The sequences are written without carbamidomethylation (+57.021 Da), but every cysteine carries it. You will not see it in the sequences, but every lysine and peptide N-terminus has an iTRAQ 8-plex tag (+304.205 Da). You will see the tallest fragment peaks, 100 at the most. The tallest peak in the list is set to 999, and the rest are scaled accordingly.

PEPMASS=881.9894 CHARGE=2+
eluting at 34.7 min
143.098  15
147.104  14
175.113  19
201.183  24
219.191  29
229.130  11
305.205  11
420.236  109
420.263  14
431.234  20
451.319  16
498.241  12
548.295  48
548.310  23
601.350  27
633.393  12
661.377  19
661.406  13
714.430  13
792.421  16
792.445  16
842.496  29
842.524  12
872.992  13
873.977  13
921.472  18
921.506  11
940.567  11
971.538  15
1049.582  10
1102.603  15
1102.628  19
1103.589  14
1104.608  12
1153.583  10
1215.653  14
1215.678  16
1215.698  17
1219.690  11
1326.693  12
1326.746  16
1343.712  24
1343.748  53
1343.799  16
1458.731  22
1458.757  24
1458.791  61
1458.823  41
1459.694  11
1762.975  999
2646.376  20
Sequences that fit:
* DQIMEQLGLGGAAR: 0.99
Modified residues: only the fixed ones
Elemental formula: C67[13C]7H127N22[15N]O24S
Theoretical neutral mass: 1761.9350 Da
Precursor mass error: +16.6 ppm
Bonds covered: 8 of 13
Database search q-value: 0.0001
Protein: Protein transport protein SEC23 (Ahy_B03g061792, A0A444ZRY2)
Position in protein: 208-221
Species: Arachis hypogaea
Precursor neutral mass: 1761.964 Da
Stretches of unproven order: G8-L9, G10-R14
Assignments:
229.13: y2-NH3
420.24: b1
431.23: y5
548.30: b2
601.35: y7
633.39: a3
661.38: b3
714.43: y8
792.42: b4
842.50: y9
921.47: b5
971.54: y10
1215.65: y12
1326.69: y13-NH3
1343.71: y13

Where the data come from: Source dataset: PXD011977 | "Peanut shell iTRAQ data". The origin of the sample is Arachis hypogaea. The sample: run type: fraction series; material: shell; extract: high-pH reversed-phase peptide fraction; itraq channels: mixed treatment conditions. Digestion of the proteins employed trypsin. Run on TripleTOF 5600.